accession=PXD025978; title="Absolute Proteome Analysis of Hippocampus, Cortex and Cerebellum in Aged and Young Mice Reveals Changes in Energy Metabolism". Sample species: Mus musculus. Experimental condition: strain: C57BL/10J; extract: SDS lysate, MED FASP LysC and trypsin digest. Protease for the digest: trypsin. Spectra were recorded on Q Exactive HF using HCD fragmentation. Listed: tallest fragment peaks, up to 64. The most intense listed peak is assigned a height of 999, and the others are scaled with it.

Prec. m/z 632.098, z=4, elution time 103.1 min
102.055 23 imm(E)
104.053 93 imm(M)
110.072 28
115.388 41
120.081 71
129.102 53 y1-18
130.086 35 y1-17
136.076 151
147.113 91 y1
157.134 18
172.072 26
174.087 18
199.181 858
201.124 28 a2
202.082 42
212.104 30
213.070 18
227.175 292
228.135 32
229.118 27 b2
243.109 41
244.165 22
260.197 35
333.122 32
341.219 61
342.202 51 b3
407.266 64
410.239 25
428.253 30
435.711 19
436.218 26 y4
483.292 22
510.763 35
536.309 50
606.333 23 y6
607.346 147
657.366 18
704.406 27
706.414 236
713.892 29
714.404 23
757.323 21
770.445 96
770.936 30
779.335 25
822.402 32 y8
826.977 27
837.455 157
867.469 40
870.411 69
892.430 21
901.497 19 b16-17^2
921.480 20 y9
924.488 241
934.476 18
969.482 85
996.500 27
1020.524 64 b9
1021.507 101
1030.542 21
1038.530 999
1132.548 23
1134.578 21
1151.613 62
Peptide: IDIIPNPQERTLTLVDTGIGMTK [0.90]
Elemental formula: C110H189N29O36S | Matched intensity: 11% | Bonds covered: 8 of 22 | Source protein: Heat shock protein HSP 90-beta (Hsp90ab1, P11499) | Taxon: Mus musculus
Probably mixed in: LINSMVAEFLK/2 at m/z 632.86, with 227.175 is b2 | 260.197 is y2 | 341.219 is b3 | 407.266 is y3 | 428.253 is b4 | 536.309 is y4 | 607.346 is y5 | 706.414 is y6 | 837.455 is y7 | 924.488 is y8 | 1038.530 is y9 | 1151.613 is y10